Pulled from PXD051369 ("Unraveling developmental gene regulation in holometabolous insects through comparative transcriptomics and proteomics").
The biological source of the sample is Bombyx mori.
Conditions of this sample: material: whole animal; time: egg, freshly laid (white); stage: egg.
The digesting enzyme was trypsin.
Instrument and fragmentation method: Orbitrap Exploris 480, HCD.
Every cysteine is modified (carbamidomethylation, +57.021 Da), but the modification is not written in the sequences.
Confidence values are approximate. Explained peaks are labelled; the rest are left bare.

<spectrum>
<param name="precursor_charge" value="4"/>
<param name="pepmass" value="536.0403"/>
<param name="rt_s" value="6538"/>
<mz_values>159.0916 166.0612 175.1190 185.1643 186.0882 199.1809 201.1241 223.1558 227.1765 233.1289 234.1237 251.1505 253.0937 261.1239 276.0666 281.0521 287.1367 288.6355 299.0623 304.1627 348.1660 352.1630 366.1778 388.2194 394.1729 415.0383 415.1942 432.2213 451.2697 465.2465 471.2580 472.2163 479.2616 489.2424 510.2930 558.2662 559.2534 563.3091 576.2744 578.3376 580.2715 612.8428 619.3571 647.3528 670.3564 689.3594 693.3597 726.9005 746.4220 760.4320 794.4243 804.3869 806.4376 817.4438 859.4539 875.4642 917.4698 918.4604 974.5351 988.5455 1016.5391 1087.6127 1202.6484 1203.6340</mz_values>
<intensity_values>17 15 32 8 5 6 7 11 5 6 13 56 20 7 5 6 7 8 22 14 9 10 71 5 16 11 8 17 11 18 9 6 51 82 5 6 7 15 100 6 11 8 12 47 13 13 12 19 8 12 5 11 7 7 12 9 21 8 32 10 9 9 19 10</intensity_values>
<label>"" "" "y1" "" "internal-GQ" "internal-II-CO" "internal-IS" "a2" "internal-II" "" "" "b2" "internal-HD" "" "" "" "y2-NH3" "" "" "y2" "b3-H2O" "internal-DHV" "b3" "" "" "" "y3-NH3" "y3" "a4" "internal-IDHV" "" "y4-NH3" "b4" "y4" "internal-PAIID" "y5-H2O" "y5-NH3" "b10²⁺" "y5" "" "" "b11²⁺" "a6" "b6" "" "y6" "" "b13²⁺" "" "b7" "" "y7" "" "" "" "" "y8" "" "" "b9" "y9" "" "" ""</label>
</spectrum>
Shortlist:
#1 LHDLPAIIDHVLDISGQER (almost certain, 99%)
Mods: none
Error: +2.1 ppm
Matched intensity: 70%
Bond coverage: 15 of 18
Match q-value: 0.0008
From protein: Egg-specific protein (693022, Q17219)
Protein positions: 303-321
Cleavage: one end was not made by the enzyme